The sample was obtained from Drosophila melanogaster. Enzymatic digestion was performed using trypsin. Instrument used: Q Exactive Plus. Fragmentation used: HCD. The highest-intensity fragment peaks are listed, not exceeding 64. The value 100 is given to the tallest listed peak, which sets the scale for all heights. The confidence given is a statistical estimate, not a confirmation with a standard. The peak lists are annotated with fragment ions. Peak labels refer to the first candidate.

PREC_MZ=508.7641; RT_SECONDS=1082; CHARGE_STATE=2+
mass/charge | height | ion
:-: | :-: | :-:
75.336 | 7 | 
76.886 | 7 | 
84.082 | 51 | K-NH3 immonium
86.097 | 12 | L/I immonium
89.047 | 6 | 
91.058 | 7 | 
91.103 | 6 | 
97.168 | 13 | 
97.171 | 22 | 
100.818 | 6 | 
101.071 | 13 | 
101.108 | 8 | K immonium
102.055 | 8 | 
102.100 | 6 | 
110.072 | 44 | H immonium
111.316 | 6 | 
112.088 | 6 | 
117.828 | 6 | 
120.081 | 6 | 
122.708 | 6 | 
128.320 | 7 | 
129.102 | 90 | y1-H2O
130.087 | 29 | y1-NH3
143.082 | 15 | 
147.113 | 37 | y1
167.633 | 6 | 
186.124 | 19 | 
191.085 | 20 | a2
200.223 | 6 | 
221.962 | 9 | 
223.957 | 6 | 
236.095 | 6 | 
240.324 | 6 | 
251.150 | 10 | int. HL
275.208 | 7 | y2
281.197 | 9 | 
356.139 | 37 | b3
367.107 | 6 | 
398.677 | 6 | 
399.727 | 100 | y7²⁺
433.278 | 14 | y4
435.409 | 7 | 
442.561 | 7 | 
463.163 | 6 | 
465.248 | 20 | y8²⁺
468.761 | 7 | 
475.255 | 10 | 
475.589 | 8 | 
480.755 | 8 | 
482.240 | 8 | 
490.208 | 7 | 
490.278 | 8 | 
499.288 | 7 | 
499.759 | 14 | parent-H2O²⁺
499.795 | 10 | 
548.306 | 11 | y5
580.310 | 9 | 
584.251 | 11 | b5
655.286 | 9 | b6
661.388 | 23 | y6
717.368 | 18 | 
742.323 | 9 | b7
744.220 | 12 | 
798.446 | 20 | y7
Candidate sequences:
#1 SMHLDASKK, confident, 99%
Mods: none
Elemental formula: C42H73N13O14S
Precursor mass error: +1.6 ppm
Matched intensity: 61%
Bond coverage: 8 of 8
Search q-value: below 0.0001
Protein: Rabconnectin-3B, isoform A (Rbcn-3B, Q9W543)
Location: 740-748
Measured neutral mass: 1015.514 Da
Residues whose order the peaks leave open: none